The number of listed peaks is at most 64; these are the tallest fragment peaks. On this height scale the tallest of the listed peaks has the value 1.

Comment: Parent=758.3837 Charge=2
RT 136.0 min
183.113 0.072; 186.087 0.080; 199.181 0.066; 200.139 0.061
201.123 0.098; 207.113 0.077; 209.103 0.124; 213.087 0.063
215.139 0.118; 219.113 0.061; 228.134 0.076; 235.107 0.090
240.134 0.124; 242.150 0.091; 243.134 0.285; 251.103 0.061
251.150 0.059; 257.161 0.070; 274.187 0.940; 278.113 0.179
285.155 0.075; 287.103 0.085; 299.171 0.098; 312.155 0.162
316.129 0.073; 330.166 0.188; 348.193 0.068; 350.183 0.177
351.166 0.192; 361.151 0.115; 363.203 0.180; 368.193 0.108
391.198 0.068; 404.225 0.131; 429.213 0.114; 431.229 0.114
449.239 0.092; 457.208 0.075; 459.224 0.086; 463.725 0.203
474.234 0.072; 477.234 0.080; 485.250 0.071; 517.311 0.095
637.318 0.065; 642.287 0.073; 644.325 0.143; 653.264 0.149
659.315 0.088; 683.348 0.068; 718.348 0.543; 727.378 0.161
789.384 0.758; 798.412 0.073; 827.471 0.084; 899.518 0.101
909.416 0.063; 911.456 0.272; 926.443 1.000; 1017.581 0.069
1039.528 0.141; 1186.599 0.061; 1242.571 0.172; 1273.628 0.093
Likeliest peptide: IESFIHAGASNDVR
Posterior probability: 0.99
Modified residues: none
Mass error: +3.4 ppm
Explained intensity: 62%
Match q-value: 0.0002
Protein's organism: Chlorobaculum tepidum
Specificity: one end was not made by the enzyme
Matched peaks: y9 (926.443); y2 (274.187); y8 (789.384); y7 (718.348); b2 (243.134); y9(2+) (463.725); y7-17(2+) (351.166); b3 (330.166); b12 (1242.571); b3-18 (312.155); b6 (727.378); y10 (1039.528); int(HA) (209.103); a2 (215.139); y12 (1273.628); a4 (449.239); int(SF) (235.107); b4-18 (459.224); b4 (477.234); int(SF-28) (207.113); b7 (798.412); y4-18 (485.250); y2-17 (257.161); int(SFI) (348.193); y12(2+) (637.318); y9-17 (909.416); y11 (1186.599); int(IH) (251.150)

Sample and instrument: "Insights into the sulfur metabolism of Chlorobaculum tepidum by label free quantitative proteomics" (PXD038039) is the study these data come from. Origin (species): Chlorobaculum tepidum TLS. Conditions of this sample: material: whole cell lysate; time: 20 hours post incubation. Digestion was done with trypsin. The spectra were recorded with HCD fragmentation.